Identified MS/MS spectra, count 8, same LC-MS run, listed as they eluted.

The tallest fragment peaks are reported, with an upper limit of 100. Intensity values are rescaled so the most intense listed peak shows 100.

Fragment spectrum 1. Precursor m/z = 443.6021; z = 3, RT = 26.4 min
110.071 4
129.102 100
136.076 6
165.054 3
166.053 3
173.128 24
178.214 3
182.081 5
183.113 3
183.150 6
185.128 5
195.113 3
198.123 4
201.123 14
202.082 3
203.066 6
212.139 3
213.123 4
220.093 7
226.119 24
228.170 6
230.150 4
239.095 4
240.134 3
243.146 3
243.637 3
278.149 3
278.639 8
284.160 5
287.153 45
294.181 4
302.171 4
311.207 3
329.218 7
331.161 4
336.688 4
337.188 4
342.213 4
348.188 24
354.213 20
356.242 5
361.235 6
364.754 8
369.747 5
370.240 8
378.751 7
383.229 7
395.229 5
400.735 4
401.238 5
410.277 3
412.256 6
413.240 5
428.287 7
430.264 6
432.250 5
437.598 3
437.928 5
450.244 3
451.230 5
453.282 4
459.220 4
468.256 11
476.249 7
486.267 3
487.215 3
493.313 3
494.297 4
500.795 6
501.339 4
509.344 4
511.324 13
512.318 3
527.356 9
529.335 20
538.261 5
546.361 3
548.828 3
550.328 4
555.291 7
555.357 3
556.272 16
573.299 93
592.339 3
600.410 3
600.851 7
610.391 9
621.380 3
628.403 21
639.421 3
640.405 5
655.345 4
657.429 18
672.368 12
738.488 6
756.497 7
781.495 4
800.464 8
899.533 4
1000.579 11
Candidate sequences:
* KTVTVKVPQKNS: 0.99
Chemical formula: C58H105N17O18
Precursor mass error: +1.6 ppm
Cleavages seen: 10 of 11
Fragment ions: 173.13 = int. TV-28, 183.11 = int. TV-18, 198.12 = int. PQ-28, 201.12 = int. TV, 202.08 = y_2-18, 203.07 = y_2-17, 212.14 = b_2-18, 213.12 = b_2-17, 220.09 = y_2, 226.12 = int. PQ, 228.17 = int. VK, 230.15 = b_2, 243.15 = int. KN, 278.15 = y_5-18^2, 278.64 = y_5-17^2, 284.16 = int. TVT-18, 287.15 = y_5^2, 302.17 = int. TVT, 311.21 = b_3-18, 329.22 = b_3, 331.16 = y_3-17, 336.69 = y_6^2, 348.19 = y_3, 354.21 = int. PQK, 369.75 = b_7-18^2, 370.24 = b_7-17^2, 378.75 = b_7^2, 400.74 = y_7^2, 401.24 = int. TVTV, 412.26 = b_4-18, 413.24 = b_4-17, 428.29 = int. VTVK, 430.26 = b_4, 437.60 = p-18^3, 437.93 = p-17^3, 453.28 = int. KVPQ, 459.22 = y_4-17, 468.26 = int. PQKN, 476.25 = y_4, 500.80 = y_9^2, 501.34 = a_5, 511.32 = b_5-18, 529.34 = b_5, 550.33 = y_10^2, 555.29 = y_5-18, 555.36 = b_10^2, 556.27 = y_5-17, 573.30 = y_5, 592.34 = y_11-17^2, 600.85 = y_11^2, 639.42 = b_6-18, 640.41 = b_6-17, 655.35 = y_6-17, 657.43 = b_6, 672.37 = y_6, 738.49 = b_7-18, 756.50 = b_7, 800.46 = y_7, 899.53 = y_8, 1000.58 = y_9

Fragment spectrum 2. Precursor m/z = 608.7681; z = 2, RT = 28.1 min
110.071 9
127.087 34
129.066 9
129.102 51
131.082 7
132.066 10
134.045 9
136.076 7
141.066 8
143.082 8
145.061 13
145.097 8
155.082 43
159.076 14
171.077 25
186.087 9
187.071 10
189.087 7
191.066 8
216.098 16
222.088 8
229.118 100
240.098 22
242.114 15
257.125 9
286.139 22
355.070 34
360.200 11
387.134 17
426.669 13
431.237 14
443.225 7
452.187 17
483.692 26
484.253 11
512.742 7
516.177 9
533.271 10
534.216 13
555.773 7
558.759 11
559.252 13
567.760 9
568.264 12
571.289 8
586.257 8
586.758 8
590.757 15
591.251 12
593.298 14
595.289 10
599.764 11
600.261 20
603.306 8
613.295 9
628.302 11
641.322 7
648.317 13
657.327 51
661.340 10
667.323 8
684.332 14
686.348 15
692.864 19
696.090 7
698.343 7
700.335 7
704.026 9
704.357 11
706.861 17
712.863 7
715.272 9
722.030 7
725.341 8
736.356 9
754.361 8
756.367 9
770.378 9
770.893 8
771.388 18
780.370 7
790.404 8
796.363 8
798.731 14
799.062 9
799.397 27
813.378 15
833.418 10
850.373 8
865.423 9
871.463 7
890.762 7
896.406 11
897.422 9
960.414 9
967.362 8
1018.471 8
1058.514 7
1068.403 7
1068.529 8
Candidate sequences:
* QQM[+15.9949]EAEHNTL: 0.99
Chemical formula: C48H77N15O20S
Precursor mass error: +2.2 ppm
Cleavages seen: 5 of 9
Fragment ions: 110.07 = immonium H, 240.10 = b_2-17, 257.13 = b_2, 387.13 = b_3-17, 426.67 = b_7-18^2, 483.69 = b_8-18^2, 484.25 = y_4, 516.18 = b_4-17, 534.22 = b_9-18^2, 595.29 = y_5-18, 599.76 = p-18^2, 600.26 = p-17^2, 613.30 = y_5, 684.33 = y_6, 715.27 = b_6-18, 813.38 = y_7, 960.41 = y_8, 967.36 = b_8-17, 1068.40 = b_9-17

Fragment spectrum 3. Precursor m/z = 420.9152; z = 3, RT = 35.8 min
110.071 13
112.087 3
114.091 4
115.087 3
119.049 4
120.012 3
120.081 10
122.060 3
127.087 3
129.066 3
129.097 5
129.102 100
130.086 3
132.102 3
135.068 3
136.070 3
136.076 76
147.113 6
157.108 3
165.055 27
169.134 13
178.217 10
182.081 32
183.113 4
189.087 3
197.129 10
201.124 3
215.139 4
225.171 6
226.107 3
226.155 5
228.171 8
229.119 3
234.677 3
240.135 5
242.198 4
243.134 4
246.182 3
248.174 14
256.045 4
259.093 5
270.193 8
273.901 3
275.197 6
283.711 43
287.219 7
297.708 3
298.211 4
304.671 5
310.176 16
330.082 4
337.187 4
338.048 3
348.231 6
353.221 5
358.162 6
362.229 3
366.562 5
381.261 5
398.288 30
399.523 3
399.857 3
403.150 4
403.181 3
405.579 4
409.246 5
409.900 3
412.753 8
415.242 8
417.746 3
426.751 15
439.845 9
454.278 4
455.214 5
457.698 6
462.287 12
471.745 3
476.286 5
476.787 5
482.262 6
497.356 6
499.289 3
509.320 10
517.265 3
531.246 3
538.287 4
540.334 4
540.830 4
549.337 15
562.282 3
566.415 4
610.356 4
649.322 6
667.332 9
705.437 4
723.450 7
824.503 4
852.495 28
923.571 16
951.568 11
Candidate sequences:
* RIKPVEEVKY: 0.99
Chemical formula: C58H97N15O16
Precursor mass error: -0.0 ppm
Cleavages seen: 8 of 9
Fragment ions: 112.09 = immonium R-17, 127.09 = b_2-17^2, 136.08 = immonium Y, 182.08 = y_1, 242.20 = a_2, 248.17 = b_4^2, 270.19 = b_2, 297.71 = b_5^2, 310.18 = y_2, 353.22 = b_6-18^2, 358.16 = int. VEE, 362.23 = b_6^2, 381.26 = b_3-17, 398.29 = b_3, 409.25 = y_3, 415.24 = p-17^3, 417.75 = b_7-18^2, 426.75 = b_7^2, 455.21 = int. PVEE, 476.29 = b_8^2, 476.79 = b_8^2+i, 538.29 = y_4, 540.33 = b_9^2, 649.32 = y_5-18, 667.33 = y_5, 705.44 = b_6-18, 723.45 = b_6, 824.50 = a_7, 852.50 = b_7, 923.57 = a_8, 951.57 = b_8

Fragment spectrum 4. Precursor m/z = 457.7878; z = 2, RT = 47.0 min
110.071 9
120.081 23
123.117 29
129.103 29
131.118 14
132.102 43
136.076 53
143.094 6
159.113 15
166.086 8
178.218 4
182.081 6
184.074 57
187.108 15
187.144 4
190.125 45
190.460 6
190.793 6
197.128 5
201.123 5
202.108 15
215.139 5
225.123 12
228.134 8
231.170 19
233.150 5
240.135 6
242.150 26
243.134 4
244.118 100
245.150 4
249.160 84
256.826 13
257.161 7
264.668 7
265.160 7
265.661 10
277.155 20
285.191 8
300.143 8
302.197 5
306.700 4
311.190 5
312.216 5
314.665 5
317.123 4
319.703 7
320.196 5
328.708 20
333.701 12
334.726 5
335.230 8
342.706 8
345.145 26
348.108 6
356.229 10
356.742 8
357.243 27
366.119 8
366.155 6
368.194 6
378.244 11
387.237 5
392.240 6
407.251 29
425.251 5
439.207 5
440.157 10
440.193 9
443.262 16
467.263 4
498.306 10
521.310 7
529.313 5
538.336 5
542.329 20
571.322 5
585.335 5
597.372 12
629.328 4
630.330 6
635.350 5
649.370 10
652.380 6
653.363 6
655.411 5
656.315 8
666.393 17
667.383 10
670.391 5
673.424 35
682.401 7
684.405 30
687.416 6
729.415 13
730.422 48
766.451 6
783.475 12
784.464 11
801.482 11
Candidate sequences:
* LQKQVSVL: 0.99
Chemical formula: C41H75N11O12
Precursor mass error: +1.5 ppm
Cleavages seen: 6 of 7
Fragment ions: 132.10 = y_1, 225.12 = b_2-17, 231.17 = y_2, 242.15 = b_2, 333.70 = b_6-18^2, 342.71 = b_6^2, 356.23 = int. KQV, 392.24 = b_7^2, 443.26 = int. KQVS, 498.31 = b_4, 597.37 = b_5, 655.41 = y_6-18, 666.39 = b_6-18, 667.38 = b_6-17, 673.42 = y_6, 684.41 = b_6, 766.45 = b_7-17, 783.48 = b_7, 784.46 = y_7-17, 801.48 = y_7

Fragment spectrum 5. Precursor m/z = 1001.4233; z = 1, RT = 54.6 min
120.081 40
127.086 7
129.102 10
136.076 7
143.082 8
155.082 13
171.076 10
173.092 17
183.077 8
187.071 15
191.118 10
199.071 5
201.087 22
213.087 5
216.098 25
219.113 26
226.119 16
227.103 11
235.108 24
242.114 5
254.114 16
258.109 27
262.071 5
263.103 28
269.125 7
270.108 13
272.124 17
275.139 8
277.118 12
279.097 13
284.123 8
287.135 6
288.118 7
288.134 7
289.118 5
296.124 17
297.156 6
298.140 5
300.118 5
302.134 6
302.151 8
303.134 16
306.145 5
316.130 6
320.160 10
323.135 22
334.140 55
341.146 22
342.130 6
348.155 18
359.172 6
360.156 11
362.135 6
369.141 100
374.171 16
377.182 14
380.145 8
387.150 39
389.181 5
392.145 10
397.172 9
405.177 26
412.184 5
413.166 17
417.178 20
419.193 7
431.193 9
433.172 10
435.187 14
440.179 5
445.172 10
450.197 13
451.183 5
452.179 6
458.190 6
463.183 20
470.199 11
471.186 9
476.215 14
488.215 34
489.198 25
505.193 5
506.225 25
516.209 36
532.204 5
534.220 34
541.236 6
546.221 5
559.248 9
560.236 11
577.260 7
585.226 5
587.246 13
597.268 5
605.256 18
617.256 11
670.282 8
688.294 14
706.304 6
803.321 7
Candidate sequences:
* EAADFATNY: 0.99
Chemical formula: C44H60N10O17
Precursor mass error: +2.2 ppm
Cleavages seen: 6 of 8
Fragment ions: 120.08 = immonium F, 136.08 = immonium Y, 173.09 = a_2, 201.09 = b_2, 258.11 = int. AAD, 269.13 = int. ATN-18, 272.12 = b_3, 287.14 = int. ATN, 296.12 = y_2, 302.15 = int. FAT-18, 320.16 = int. FAT, 334.14 = int. ADF, 369.14 = b_4-18, 387.15 = b_4, 397.17 = y_3, 405.18 = int. AADF, 435.19 = int. DFAT, 450.20 = y_4-18, 451.18 = y_4-17, 506.23 = a_5, 516.21 = b_5-18, 534.22 = b_5, 577.26 = a_6, 587.25 = b_6-18, 597.27 = y_5-18, 605.26 = b_6, 688.29 = b_7-18, 706.30 = b_7, 803.32 = b_8-17

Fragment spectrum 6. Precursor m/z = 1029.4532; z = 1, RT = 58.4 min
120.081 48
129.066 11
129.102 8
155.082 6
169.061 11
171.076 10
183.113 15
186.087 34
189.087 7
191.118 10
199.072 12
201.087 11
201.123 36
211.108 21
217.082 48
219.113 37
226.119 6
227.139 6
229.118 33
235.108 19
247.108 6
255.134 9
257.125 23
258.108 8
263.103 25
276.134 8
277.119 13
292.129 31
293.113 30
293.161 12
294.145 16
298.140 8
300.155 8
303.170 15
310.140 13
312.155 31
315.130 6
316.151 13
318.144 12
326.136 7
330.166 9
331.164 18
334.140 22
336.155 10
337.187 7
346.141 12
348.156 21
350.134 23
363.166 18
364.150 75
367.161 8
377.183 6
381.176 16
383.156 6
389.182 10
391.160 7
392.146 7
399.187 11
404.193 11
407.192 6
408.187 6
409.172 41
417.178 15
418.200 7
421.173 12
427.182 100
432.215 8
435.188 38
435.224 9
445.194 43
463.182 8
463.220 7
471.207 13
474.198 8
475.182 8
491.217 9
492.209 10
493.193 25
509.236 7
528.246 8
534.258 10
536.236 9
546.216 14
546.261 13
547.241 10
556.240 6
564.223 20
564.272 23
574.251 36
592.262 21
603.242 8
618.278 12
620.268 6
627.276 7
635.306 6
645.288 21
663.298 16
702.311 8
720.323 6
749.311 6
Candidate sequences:
* EVTDFAGQY: 0.99
Chemical formula: C46H64N10O17
Precursor mass error: +0.8 ppm
Cleavages seen: 6 of 8
Fragment ions: 120.08 = immonium F, 201.12 = a_2, 229.12 = b_2, 257.13 = int. AGQ, 276.13 = int. FAG, 292.13 = y_2-18, 298.14 = int. VTD-18, 310.14 = y_2, 316.15 = int. VTD, 330.17 = b_3, 334.14 = int. DFA, 346.14 = int. TDF-18, 364.15 = int. TDF, 367.16 = y_3, 391.16 = int. DFAG, 404.19 = int. FAGQ, 421.17 = y_4-17, 427.18 = b_4-18, 435.19 = int. TDFA, 445.19 = b_4, 463.22 = int. VTDF, 574.25 = b_5-18, 592.26 = b_5, 635.31 = a_6, 645.29 = b_6-18, 663.30 = b_6, 702.31 = b_7-18, 720.32 = b_7

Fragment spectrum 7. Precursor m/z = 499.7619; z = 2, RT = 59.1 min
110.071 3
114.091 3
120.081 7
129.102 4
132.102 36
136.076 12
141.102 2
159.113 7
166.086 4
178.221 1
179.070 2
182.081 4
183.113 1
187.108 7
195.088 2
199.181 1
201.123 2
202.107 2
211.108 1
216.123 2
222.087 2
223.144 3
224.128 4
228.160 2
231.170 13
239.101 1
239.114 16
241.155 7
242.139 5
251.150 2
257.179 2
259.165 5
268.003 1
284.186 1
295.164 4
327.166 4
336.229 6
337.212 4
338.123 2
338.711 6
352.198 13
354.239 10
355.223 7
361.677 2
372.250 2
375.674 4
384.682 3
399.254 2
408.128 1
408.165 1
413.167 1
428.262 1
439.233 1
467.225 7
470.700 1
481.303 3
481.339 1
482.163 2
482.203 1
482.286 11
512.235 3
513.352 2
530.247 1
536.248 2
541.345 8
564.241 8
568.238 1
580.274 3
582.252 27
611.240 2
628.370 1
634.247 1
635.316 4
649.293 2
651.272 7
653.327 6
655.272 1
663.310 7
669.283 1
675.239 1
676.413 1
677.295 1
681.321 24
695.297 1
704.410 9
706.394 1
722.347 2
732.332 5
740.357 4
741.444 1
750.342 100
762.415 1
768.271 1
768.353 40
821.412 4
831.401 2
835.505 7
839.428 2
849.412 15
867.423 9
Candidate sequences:
* THLDDVSVL: 0.99
Chemical formula: C43H71N11O16
Precursor mass error: +1.2 ppm
Cleavages seen: 7 of 8
Fragment ions: 110.07 = immonium H, 114.09 = y_1-18, 132.10 = y_1, 159.11 = int. VS-28, 187.11 = int. VS, 231.17 = y_2, 239.11 = b_2, 251.15 = int. HL, 352.20 = b_3, 375.67 = b_7-18^2, 384.68 = b_7^2, 439.23 = a_4, 467.23 = b_4, 564.24 = b_5-18, 582.25 = b_5, 653.33 = a_6, 663.31 = b_6-18, 681.32 = b_6, 740.36 = a_7, 750.34 = b_7-18, 768.35 = b_7, 839.43 = a_8, 849.41 = b_8-18, 867.42 = b_8

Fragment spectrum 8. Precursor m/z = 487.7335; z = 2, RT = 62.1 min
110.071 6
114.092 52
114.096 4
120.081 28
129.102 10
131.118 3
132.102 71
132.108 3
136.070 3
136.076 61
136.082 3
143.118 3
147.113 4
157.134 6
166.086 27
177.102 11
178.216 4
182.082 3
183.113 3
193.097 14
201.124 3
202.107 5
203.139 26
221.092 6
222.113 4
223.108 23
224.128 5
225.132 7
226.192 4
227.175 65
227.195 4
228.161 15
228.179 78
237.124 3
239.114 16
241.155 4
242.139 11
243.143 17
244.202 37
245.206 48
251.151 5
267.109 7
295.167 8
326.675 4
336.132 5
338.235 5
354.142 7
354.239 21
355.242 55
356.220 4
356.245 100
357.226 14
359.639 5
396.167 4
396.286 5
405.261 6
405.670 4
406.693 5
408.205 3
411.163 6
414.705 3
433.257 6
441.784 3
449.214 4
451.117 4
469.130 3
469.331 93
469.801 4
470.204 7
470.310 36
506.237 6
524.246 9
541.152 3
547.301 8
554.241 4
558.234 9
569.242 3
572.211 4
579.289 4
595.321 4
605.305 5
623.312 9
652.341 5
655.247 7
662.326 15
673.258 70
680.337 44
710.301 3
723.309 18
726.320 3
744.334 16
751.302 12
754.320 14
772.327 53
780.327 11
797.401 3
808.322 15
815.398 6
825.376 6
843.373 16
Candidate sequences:
* THGDFDVAL: 0.95
Chemical formula: C43H63N11O15
Precursor mass error: +2.0 ppm
Cleavages seen: 6 of 8
Fragment ions: 110.07 = immonium H, 114.09 = y_1-18, 120.08 = immonium F, 132.10 = y_1, 203.14 = y_2, 239.11 = b_2, 411.16 = b_4, 558.23 = b_5, 655.25 = b_6-18, 673.26 = b_6, 744.33 = a_7, 754.32 = b_7-18, 772.33 = b_7

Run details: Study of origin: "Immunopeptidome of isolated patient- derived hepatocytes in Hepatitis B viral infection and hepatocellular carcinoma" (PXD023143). The sample under study is from Homo sapiens. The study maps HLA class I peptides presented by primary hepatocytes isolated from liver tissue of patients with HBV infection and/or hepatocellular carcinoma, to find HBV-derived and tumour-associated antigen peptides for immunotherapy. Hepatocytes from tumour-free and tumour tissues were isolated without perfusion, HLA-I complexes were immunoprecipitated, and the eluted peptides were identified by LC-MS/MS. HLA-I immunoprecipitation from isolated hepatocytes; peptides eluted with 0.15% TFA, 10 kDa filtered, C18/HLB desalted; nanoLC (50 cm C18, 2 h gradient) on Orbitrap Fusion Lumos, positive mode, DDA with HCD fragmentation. Prep note: protease digestion skipped. Which instrument and fragmentation? Orbitrap Fusion Lumos and HCD.